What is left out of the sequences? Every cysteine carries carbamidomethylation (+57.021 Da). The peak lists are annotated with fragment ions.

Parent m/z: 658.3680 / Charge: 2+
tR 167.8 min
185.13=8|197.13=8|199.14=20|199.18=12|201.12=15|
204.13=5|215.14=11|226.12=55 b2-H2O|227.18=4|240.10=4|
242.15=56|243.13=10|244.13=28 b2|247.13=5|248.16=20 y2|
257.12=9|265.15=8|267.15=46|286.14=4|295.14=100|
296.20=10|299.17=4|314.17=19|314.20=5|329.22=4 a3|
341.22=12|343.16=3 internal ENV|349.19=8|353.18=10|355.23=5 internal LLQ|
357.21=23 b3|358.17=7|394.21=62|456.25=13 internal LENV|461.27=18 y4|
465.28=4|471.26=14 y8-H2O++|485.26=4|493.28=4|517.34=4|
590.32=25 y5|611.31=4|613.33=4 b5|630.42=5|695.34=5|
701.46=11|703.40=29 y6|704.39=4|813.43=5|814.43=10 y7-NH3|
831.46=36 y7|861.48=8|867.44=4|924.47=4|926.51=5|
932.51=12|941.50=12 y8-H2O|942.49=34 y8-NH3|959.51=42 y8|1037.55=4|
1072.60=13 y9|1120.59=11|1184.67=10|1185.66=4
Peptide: (carb)-SLLQQLENVTK
How sure: almost certain, 99%
Mods: carbamylation on the N-terminus
Chemical formula: C56H98N16O20
Error: +5.4 ppm
Bond coverage: 7 of 10
Measured neutral mass: 1314.721 Da

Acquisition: Taxon: Homo sapiens. Conditions of this sample: run type: fraction series; material: cell lysate tryptic digest; method: 2D SCX-RP UHPLC-MS/MS, long gradients; fraction: SCX flow-through. The digest was prepared with trypsin. Frag. method: HCD.